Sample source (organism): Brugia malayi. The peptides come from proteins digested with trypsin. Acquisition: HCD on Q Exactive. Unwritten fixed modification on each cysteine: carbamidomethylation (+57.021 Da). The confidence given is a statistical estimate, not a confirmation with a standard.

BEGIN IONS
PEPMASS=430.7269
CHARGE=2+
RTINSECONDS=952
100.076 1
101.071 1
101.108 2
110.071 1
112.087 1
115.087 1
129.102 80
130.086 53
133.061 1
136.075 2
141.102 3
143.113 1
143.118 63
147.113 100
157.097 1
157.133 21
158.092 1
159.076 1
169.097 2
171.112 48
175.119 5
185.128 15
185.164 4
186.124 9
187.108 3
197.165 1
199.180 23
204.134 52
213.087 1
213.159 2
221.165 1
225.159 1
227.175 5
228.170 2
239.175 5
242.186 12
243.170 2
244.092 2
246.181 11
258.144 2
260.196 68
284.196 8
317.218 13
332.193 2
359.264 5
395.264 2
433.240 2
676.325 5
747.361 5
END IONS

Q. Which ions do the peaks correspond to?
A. y1 147.113; y3 332.193; y4 433.240; y6 676.325; y7 747.361; b2 185.128; y1-H2O 129.102; y1-NH3 130.086; y2-NH3 258.144; a2 157.133; imm(Q) 101.071; imm(K) 101.108

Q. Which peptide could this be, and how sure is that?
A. LADQTGQK [fairly confident]

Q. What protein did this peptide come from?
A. FACT complex subunit (Bma-spt-16, A0A4E9FUN8), residues 498 to 505.

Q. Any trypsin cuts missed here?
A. The peptide contains none.

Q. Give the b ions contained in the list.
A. b2.